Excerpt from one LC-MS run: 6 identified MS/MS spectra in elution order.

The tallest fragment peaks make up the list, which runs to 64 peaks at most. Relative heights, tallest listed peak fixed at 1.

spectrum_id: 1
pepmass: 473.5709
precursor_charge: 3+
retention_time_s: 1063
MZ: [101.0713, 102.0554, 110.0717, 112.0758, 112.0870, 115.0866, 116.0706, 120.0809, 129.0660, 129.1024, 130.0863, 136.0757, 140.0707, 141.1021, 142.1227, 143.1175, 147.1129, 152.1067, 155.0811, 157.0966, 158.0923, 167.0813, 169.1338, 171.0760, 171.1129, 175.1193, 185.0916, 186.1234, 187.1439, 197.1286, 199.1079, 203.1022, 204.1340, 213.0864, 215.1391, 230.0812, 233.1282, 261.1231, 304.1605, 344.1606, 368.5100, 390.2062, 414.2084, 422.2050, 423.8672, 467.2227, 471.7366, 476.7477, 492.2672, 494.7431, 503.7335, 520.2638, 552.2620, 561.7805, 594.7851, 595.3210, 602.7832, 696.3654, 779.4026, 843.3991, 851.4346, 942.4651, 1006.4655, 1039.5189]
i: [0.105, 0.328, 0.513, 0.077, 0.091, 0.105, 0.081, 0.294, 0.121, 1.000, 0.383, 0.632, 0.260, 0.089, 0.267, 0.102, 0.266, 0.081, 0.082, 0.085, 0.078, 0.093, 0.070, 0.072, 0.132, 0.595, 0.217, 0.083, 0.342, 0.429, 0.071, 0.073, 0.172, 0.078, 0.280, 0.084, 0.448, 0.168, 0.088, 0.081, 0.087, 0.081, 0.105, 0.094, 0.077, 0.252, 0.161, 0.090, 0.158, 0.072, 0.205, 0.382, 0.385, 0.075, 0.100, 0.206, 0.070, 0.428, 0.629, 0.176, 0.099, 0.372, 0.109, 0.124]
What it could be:
#1 ITTPYM(+15.99)TKYER [99%]
PTMs: oxidation on M6; Protein's organism: Homo sapiens
Assigned peaks:
- 175.1193: y1 +R
- 304.1605: y2 +E
- 467.2227: y3 +Y
- 595.3210: y4 +K
- 696.3654: y5 +T
- 843.3991: y6 +M(+15.99)
- 422.2050: y6^2
- 1006.4655: y7 +Y
- 503.7335: y7^2
- 552.2620: y8^2 +P
- 368.5100: y8^3
- 602.7832: y9^2 +T
- 215.1391: b2 +IT
- 476.7477: b8^2
- 158.0923: y1-NH3
- 779.4026: y6-CH4SO
- 390.2062: y6-CH4SO^2
- 942.4651: y7-CH4SO
- 471.7366: y7-CH4SO^2
- 1039.5189: y8-CH4SO
- 520.2638: y8-CH4SO^2
- 197.1286: b2-H2O
- 187.1439: a2
- 102.0554: imm E
- 112.0870: imm R-NH3
- 136.0757: imm Y

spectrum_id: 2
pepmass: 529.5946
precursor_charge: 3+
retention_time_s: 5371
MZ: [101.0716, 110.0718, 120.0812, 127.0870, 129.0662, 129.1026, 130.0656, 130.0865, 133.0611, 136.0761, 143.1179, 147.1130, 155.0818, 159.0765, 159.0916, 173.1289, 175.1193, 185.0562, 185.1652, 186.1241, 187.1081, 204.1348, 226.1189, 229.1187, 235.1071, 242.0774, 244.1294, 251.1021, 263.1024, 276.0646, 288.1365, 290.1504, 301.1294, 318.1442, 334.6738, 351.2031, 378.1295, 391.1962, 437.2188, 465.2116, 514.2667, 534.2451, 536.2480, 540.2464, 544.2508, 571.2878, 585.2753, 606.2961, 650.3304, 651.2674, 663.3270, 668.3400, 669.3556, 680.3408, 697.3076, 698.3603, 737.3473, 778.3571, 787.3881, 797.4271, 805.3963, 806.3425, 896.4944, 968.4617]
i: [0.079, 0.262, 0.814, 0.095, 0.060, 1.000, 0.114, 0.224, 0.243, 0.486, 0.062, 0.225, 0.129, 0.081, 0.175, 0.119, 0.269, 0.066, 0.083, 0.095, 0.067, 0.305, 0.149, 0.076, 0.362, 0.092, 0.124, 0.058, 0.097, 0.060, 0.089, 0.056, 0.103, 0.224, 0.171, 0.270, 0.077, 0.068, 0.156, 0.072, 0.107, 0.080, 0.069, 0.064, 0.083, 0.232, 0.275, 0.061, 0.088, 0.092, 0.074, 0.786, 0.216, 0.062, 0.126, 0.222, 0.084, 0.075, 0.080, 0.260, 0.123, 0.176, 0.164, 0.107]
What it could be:
#1 IN(+0.98)FDKYHPGYFGK [99%]
PTMs: deamidation on N2; Protein's organism: Homo sapiens
Assigned peaks:
- 147.1130: y1 +K
- 204.1348: y2 +G
- 351.2031: y3 +F
- 514.2667: y4 +Y
- 571.2878: y5 +G
- 668.3400: y6 +P
- 334.6738: y6^2
- 805.3963: y7 +H
- 968.4617: y8 +Y
- 606.2961: y10^2 +DK
- 737.3473: y12^2 +N(+0.98)F
- 229.1187: b2 +IN(+0.98)
- 129.1026: y1-H2O
- 130.0865: y1-NH3
- 186.1241: y2-H2O
- 187.1081: y2-NH3
- 318.1442: PGY internal
- 378.1295: N(+0.98)FD internal
- 391.1962: FDK internal
- 465.2116: PGYF internal
- 544.2508: DKYH internal
- 110.0718: imm H
- 120.0812: imm F
- 136.0761: imm Y

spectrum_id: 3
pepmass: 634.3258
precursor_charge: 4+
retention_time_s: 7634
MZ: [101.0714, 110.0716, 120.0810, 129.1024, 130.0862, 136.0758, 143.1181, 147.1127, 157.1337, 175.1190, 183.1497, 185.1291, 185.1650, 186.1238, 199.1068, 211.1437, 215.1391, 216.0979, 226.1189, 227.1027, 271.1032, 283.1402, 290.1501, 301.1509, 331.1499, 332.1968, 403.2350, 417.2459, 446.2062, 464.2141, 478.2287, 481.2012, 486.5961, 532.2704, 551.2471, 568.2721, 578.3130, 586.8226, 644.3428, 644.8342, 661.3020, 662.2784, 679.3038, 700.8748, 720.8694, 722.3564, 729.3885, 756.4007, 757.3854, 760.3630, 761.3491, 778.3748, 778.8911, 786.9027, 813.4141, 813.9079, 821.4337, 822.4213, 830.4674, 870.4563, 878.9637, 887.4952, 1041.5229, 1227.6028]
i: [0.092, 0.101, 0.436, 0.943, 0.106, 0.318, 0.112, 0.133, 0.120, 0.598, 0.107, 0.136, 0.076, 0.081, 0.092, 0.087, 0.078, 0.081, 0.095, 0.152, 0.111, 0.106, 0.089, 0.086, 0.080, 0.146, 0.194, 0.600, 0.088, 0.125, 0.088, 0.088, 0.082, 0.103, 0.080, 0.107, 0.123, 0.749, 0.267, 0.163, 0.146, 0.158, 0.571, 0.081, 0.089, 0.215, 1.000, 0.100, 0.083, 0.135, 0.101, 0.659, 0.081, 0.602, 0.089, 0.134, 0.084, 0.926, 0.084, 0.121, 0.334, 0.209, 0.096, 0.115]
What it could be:
#1 DGKYSQVLAN(+0.98)GLDNKLREDLER [99%]
PTMs: deamidation on N10; Protein's organism: Homo sapiens
Assigned peaks:
- 175.1190: y1 +R
- 417.2459: y3 +LE
- 532.2704: y4 +D
- 586.8226: y9^2
- 644.3428: y10^2 +D
- 700.8748: y11^2 +L
- 729.3885: y12^2 +G
- 486.5961: y12^3
- 786.9027: y13^2 +N(+0.98)
- 822.4213: y14^2 +A
- 878.9637: y15^2 +L
- 301.1509: b3 +DGK
- 464.2141: b4 +Y
- 551.2471: b5 +S
- 679.3038: b6 +Q
- 778.3748: b7 +V
- 578.3130: y9-NH3^2
- 720.8694: y12-NH3^2
- 813.4141: y14-H2O^2
- 813.9079: y14-NH3^2
- 870.4563: y15-NH3^2
- 283.1402: b3-H2O
- 446.2062: b4-H2O
- 662.2784: b6-NH3
- 331.1499: b6-H2O^2
- 760.3630: b7-H2O
- 761.3491: b7-NH3
- 157.1337: LA-CO internal
- 185.1291: LA internal
- 186.1238: GK internal
- 216.0979: SQ internal
- 478.2287: YSQV internal
- 101.0714: imm Q
- 136.0758: imm Y

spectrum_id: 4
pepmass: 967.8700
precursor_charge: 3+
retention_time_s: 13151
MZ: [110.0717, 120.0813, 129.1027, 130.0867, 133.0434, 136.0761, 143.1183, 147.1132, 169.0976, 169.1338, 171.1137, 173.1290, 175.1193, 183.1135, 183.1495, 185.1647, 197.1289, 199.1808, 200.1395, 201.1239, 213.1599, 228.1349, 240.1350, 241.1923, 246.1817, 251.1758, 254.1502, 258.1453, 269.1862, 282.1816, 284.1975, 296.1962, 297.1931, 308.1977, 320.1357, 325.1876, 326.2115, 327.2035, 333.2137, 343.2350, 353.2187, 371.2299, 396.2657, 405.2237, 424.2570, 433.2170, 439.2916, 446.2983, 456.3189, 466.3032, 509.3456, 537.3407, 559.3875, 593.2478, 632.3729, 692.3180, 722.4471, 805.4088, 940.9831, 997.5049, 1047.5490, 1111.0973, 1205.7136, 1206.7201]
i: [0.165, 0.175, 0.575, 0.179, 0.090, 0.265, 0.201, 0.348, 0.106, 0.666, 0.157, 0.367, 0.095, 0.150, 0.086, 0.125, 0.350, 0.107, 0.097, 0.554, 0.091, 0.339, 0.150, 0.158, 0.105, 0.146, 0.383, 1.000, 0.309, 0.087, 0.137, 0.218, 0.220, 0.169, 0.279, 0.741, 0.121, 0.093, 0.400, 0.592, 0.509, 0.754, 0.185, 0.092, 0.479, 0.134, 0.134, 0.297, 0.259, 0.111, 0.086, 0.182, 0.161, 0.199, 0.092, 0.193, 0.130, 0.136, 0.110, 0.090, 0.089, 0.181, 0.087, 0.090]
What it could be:
#1 ISLGLPVGAVINC(+57.02)ADNTGAKNLYIISVK isolated at M+1 [90%]
PTMs: carbamidomethylation on C13; Protein's organism: Homo sapiens
Assigned peaks:
- 147.1132: y1 +K
- 246.1817: y2 +V
- 333.2137: y3 +S
- 446.2983: y4 +I
- 559.3875: y5 +I
- 722.4471: y6 +Y
- 940.9831: y17^2
- 1111.0973: y21^2
- 201.1239: b2 +IS
- 371.2299: b4 +LG
- 129.1027: y1-H2O
- 130.0867: y1-NH3
- 183.1135: b2-H2O
- 296.1962: b3-H2O
- 353.2187: b4-H2O
- 466.3032: b5-H2O
- 173.1290: a2
- 343.2350: a4
- 228.1349: VGA internal
- 240.1350: SLG-H2O internal
- 254.1502: PVG internal
- 258.1453: SLG internal
- 284.1975: LGL internal
- 325.1876: PVGA internal
- 327.2035: VIN internal
- 424.2570: PVGAV internal
- 537.3407: PVGAVI internal
- 133.0434: imm C(cam)
- 136.0761: imm Y

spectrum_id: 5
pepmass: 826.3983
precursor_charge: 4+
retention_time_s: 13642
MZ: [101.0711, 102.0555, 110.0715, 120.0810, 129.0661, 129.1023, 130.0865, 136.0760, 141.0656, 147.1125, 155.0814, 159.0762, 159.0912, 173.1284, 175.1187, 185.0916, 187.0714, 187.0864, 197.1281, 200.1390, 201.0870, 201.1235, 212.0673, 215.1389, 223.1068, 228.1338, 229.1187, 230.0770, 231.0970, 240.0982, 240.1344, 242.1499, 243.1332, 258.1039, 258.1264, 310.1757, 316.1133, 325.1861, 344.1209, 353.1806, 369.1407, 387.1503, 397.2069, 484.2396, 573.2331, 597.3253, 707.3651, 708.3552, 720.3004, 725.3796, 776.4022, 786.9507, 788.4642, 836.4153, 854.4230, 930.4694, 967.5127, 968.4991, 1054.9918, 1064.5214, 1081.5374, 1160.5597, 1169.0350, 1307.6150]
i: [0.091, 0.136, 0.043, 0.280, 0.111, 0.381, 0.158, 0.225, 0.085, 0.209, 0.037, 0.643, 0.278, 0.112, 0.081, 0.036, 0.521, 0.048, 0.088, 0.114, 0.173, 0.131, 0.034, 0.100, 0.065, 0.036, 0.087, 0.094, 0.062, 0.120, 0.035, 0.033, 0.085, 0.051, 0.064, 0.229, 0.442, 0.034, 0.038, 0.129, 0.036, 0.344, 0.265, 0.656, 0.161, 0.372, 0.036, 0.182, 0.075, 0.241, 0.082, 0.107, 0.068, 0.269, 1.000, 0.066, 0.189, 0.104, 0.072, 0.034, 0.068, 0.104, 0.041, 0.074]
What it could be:
#1 DAEAWFNEKSKELTTEIDNNIEQISSYK [99%]
PTMs: none; Protein's organism: Homo sapiens
Assigned peaks:
- 147.1125: y1 +K
- 310.1757: y2 +Y
- 397.2069: y3 +S
- 484.2396: y4 +S
- 597.3253: y5 +I
- 725.3796: y6 +Q
- 854.4230: y7 +E
- 967.5127: y8 +I
- 187.0714: b2 +DA
- 316.1133: b3 +E
- 387.1503: b4 +A
- 573.2331: b5 +W
- 720.3004: b6 +F
- 129.1023: y1-H2O
- 130.0865: y1-NH3
- 707.3651: y6-H2O
- 708.3552: y6-NH3
- 836.4153: y7-H2O
- 1064.5214: y9-NH3
- 369.1407: b4-H2O
- 159.0762: a2
- 173.1284: IS-CO internal
- 197.1281: LT-H2O internal
- 200.1390: NI-CO internal
- 201.0870: AE internal
- 201.1235: IS internal
- 215.1389: LT internal
- 228.1338: NI internal
- 229.1187: ID internal
- 230.0770: DN internal
- 231.0970: TE internal
- 242.1499: QI internal
- 243.1332: EL internal
- 344.1209: DNN internal
- 101.0711: imm Q
- 102.0555: imm E
- 120.0810: imm F
- 136.0760: imm Y
- 159.0912: imm W

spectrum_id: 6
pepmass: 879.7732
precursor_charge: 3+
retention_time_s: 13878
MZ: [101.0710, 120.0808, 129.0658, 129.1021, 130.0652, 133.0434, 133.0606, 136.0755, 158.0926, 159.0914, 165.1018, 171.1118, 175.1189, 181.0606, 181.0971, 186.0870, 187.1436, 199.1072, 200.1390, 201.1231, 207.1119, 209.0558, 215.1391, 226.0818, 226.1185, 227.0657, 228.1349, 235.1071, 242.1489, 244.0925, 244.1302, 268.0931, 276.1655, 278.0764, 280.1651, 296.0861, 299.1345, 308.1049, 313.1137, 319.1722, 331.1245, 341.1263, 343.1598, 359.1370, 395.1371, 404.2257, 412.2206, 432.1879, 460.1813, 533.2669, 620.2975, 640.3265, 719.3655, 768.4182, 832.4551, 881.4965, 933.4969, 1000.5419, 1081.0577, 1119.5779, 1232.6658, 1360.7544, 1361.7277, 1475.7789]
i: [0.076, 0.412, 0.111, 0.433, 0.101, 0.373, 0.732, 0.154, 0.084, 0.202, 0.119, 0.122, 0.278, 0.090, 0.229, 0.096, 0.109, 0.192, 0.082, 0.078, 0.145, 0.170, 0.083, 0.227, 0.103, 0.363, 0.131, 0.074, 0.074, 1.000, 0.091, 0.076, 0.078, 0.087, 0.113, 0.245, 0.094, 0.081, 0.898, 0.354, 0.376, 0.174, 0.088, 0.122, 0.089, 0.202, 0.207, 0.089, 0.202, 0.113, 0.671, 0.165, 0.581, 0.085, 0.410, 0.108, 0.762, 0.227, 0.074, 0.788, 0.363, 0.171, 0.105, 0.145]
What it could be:
#1 N(+0.98)QSFC(+57.02)PTVNLDKLWTLVSEQTR [85%]
#2 NQ(+0.98)SFC(+57.02)PTVNLDKLWTLVSEQTR [15%]
The doubt is over which residue is modified.
PTMs: deamidation on N1 and carbamidomethylation on C5; Protein's organism: Homo sapiens
Assigned peaks, assuming the first:
- 175.1189: y1 +R
- 276.1655: y2 +T
- 404.2257: y3 +Q
- 533.2669: y4 +E
- 620.2975: y5 +S
- 719.3655: y6 +V
- 832.4551: y7 +L
- 933.4969: y8 +T
- 1119.5779: y9 +W
- 1232.6658: y10 +L
- 1360.7544: y11 +K
- 1475.7789: y12 +D
- 1000.5419: y17^2
- 244.0925: b2 +N(+0.98)Q
- 331.1245: b3 +S
- 158.0926: y1-NH3
- 226.0818: b2-H2O
- 227.0657: b2-NH3
- 313.1137: b3-H2O
- 460.1813: b4-H2O
- 171.1118: PT-CO internal
- 181.0971: PT-H2O internal
- 187.1436: TL-CO internal
- 199.1072: PT internal
- 200.1390: NL-CO internal
- 201.1231: TV internal
- 207.1119: SF-CO internal
- 215.1391: TL internal
- 228.1349: NL internal
- 235.1071: SF internal
- 244.1302: DK internal
- 308.1049: FC(+57.02) internal
- 341.1263: C(+57.02)PT-H2O internal
- 343.1598: NLD internal
- 359.1370: C(+57.02)PT internal
- 395.1371: SFC(+57.02) internal
- 412.2206: PTVN internal
- 640.3265: PTVNLD internal
- 101.0710: imm Q
- 120.0808: imm F
- 133.0434: imm C(cam)
- 159.0914: imm W

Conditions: Sample origin: Homo sapiens. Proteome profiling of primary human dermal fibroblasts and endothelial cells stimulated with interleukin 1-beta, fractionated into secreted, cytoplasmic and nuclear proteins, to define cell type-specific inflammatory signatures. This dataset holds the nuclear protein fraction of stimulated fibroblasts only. Protein digestion was performed with trypsin. Ion dissociation was performed by HCD.